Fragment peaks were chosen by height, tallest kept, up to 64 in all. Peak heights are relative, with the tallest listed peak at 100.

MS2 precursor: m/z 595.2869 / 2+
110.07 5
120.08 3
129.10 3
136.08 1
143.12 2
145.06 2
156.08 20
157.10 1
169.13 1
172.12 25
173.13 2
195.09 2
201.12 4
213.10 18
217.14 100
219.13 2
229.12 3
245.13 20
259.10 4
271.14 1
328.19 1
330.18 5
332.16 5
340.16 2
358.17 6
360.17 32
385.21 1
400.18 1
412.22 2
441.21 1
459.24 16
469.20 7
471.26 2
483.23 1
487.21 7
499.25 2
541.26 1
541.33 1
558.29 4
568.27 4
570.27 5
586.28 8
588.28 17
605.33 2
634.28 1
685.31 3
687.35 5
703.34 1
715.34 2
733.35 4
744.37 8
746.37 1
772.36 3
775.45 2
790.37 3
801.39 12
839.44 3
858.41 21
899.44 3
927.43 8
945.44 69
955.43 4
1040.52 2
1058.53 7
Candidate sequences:
* MLSGGGVEVFGH (confidence 0.99)
Modified residues: none; Calculated mass: 1188.5597 Da; Precursor error: -0.4 ppm; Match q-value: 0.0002; Specificity: one end was not made by the enzyme; Residues the ladder does not order: none
What each peak is: [(217.14, "a2"), (945.44, "y10"), (360.17, "y3"), (858.41, "y9"), (156.08, "y1"), (245.13, "b2"), (213.10, "y2"), (588.28, "y5"), (459.24, "y4"), (801.39, "y8"), (744.37, "y7"), (586.28, "prec-H2O^2+"), (927.43, "y10-H2O"), (1058.53, "y11"), (110.07, "H immonium"), (570.27, "y5-H2O"), (687.35, "y6"), (332.16, "b3"), (201.12, "internal-LS"), (259.10, "internal-SGGG"), (229.12, "internal-VE"), (120.08, "F immonium"), (129.10, "internal-GV-CO"), (173.13, "internal-LS-CO"), (145.06, "internal-SG"), (195.09, "y2-H2O"), (1040.52, "y11-H2O"), (328.19, "internal-VEV"), (271.14, "internal-GGGV"), (385.21, "internal-GVEV"), (157.10, "internal-GV")]

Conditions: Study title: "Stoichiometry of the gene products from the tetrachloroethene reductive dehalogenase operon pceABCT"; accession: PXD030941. Sonication lysis, ultracentrifugation into soluble and membrane fractions, RapiGest, reduction/alkylation, Trypsin/LysC digestion, C18 stage tip; nanoLC C18 150 min gradient on Orbitrap Exploris 480, DDA top10 HCD. The proteins had been digested by trypsin. What were the spectra measured on? Orbitrap Exploris 480.